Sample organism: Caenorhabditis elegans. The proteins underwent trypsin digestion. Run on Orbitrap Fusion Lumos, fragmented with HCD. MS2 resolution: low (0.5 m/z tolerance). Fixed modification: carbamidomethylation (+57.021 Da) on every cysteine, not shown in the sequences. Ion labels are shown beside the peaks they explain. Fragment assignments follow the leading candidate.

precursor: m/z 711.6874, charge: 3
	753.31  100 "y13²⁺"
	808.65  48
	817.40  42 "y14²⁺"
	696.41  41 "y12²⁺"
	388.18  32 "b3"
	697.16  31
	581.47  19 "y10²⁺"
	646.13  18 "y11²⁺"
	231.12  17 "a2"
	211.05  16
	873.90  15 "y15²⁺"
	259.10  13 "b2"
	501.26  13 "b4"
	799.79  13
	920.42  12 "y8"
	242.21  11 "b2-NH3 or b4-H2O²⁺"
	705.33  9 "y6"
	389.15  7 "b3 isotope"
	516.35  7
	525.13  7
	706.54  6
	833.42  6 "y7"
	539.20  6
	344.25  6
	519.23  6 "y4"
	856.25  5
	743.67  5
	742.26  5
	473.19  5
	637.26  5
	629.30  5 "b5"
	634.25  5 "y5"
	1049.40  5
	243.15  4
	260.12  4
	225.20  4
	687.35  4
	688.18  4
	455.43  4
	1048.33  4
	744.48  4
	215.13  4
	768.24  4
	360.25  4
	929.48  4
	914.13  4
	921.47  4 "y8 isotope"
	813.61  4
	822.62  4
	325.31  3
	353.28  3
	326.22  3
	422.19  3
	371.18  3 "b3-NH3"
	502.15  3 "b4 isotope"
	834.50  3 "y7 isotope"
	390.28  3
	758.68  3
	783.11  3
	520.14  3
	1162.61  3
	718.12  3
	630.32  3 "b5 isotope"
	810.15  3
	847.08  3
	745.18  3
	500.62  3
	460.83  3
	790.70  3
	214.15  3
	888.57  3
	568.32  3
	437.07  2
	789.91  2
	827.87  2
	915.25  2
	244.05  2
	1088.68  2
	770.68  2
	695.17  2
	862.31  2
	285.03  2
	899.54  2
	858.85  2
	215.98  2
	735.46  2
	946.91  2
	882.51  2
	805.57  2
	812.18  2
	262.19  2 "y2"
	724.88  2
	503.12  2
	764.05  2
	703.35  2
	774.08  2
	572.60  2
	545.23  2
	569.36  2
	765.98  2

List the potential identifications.
[Gln->pyro-Glu]-QFELQLTELQSKADEQSR, probability 99%